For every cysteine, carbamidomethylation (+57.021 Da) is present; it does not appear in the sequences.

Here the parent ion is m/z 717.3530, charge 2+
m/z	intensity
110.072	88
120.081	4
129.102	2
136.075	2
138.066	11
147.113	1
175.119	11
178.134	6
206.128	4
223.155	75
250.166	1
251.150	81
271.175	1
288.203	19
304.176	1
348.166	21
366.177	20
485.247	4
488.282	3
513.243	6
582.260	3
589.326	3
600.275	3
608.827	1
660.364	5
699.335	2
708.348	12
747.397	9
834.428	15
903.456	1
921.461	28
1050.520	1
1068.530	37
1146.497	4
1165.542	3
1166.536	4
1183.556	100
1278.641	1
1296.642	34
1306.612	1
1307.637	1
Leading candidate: HLDFSSSATAELR, probability 99%
Monoisotopic mass: 1432.6947 Da
Backbone bonds with an ion: 11 of 12
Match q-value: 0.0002
Fragment matches: immonium H 110.072 | immonium F 120.081 | y1 175.119 | a2 223.155 | b2 251.150 | y2-NH3 271.175 | y2 288.203 | b3-H2O 348.166 | b3 366.177 | a4 485.247 | y4 488.282 | b4 513.243 | b5-H2O 582.260 | y5 589.326 | b5 600.275 | y6 660.364 | parent-H2O++ 708.348 | y7 747.397 | y8 834.428 | y9-H2O 903.456 | y9 921.461 | y10-H2O 1050.520 | y10 1068.530 | b11 1146.497 | y11-H2O 1165.542 | y11-NH3 1166.536 | y11 1183.556 | y12-H2O 1278.641 | y12 1296.642

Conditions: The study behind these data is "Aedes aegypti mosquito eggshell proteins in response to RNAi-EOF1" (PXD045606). The specimen is from Aedes aegypti aegypti. The sample: material: eggshell from mature ovarian follicles; extract: 6 M guanidine hydrochloride extraction, gel band; time: 4 days after blood meal. Proteolysis: trypsin. Which instrument? Q Exactive Plus.